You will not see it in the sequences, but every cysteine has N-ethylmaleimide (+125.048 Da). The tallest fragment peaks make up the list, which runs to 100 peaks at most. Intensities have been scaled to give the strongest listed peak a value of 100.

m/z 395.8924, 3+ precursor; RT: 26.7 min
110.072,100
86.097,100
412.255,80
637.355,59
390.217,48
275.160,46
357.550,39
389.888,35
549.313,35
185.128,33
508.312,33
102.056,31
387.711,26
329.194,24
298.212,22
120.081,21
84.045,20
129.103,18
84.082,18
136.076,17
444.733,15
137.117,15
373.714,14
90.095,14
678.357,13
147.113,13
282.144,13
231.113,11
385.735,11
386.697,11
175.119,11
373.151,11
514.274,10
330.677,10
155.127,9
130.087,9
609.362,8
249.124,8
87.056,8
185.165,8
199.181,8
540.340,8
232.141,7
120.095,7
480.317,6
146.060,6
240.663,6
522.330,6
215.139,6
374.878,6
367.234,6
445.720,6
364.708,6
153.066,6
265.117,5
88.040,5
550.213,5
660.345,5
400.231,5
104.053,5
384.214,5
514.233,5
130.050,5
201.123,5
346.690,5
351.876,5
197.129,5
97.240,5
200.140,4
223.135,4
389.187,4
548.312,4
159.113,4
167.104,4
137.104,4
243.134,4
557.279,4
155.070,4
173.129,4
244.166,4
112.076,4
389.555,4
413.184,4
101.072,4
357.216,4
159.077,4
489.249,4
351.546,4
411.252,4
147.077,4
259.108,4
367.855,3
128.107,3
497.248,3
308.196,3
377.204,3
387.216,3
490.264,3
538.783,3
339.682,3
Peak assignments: 185.128 -> y1, 298.212 -> y2, 412.255 -> y3, 549.313 -> y4, 275.160 -> y4++, 678.357 -> y5, 339.682 -> y5++, 357.550 -> y8+++, 282.144 -> b2, 508.312 -> b4, 637.355 -> b5, 387.711 -> b6++, 444.733 -> b7++, 660.345 -> y5-H2O, 330.677 -> y5-H2O++, 387.216 -> y6-H2O++, 265.117 -> b2-NH3, 88.040 -> a1, 367.234 -> a3, 480.317 -> a4, 609.362 -> a5, 389.888 -> p-H2O+++, 390.217 -> p-NH3+++, 215.139 -> internal IE-CO, 243.134 -> internal IE, 522.330 -> internal R(+10)LIE, 84.045 -> imm. E-H2O, 86.097 -> imm. L/I, 87.056 -> imm. N, 102.056 -> imm. E, 110.072 -> imm. H
Potential peptides:
  DR(+10)LIEHNIR(+10) (0.99)
Mods: a heavy SILAC label on R2 and a heavy SILAC label on R9; Elemental formula: C37[13C]12H84N10[15N]8O15; Mass error: +2.1 ppm; Backbone bonds with an ion: 7 of 8; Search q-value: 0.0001; Species: Drosophila melanogaster; Neutral mass: 1184.655 Da; Residues the ladder does not order: none

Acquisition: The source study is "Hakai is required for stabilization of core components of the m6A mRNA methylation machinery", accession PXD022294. Sample origin: Drosophila melanogaster. The sample: strain: S2R+; material: cells; silac mix: Hakai knockdown (heavy) vs lacZ control knockdown (light), forward. Digestion enzyme: trypsin. Fragmentation: HCD; instrument: Q Exactive Plus.